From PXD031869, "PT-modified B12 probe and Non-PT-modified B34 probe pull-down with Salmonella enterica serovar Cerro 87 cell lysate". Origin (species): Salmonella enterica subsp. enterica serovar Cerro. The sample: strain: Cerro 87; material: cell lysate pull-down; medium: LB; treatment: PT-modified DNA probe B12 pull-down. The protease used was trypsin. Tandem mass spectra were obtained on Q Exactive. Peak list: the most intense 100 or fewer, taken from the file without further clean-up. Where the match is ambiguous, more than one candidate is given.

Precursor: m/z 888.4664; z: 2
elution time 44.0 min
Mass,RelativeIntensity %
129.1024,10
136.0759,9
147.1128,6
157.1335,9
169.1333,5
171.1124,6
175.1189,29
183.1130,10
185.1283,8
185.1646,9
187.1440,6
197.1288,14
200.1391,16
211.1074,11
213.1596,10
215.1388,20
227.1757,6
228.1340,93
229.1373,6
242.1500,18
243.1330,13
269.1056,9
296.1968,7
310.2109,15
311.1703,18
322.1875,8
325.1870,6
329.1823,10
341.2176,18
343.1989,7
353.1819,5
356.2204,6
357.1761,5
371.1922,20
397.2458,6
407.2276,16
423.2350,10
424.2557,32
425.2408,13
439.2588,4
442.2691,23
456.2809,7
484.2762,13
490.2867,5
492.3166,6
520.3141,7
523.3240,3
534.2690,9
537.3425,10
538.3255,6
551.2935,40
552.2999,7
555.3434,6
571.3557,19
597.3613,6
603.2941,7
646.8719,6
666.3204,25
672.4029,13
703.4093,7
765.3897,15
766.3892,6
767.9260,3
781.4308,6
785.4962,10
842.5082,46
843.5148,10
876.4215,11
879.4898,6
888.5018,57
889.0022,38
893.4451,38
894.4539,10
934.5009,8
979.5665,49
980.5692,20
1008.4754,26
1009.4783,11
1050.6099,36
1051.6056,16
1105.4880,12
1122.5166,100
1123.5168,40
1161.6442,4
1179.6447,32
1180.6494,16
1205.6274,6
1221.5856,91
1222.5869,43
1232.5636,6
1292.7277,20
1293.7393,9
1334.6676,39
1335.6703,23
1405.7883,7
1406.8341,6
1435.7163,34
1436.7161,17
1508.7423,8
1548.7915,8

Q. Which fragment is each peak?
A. 175.1189 = y1 +R; 322.1875 = y2 +F; 423.2350 = y3 +T; 551.2935 = y4 +Q; 666.3204 = y5 +D; 765.3897 = y6 +V; 893.4451 = y7 +Q; 1008.4754 = y8 +D; 1122.5166 = y9 +N; 1221.5856 = y10 +V; 1334.6676 = y11 +L; 1435.7163 = y12 +T; 1548.7915 = y13 +L; 228.1340 = b2 +LN; 341.2176 = b3 +L; 442.2691 = b4 +T; 534.2690 = y4-17; 876.4215 = y7-17; 1105.4880 = y9-17; 211.1074 = b2-17; 424.2557 = b4-18; 425.2408 = b4-17; 537.3425 = b5-18; 538.3255 = b5-17; 200.1391 = a2; 185.1646 = internal LV-28; 187.1440 = internal LT-28; 197.1288 = internal LT-18; 213.1596 = internal LV; 215.1388 = internal LT; 311.1703 = internal NLT-18; 329.1823 = internal NLT; 229.1373 = b2 isotope; 552.2999 = y4 isotope; 766.3892 = y6 isotope; 894.4539 = y7 isotope; 1009.4783 = y8 isotope; 1123.5168 = y9 isotope; 1222.5869 = y10 isotope; 1335.6703 = y11 isotope; 1436.7161 = y12 isotope

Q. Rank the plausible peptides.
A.
1. LNLTLVNDQVDQTFR | 99%

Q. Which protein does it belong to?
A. Phosphoglucomutase (A6E75_05170, A0A2T9QAB5), residues 253 to 267; the same sequence is also encoded elsewhere (other genes: 6).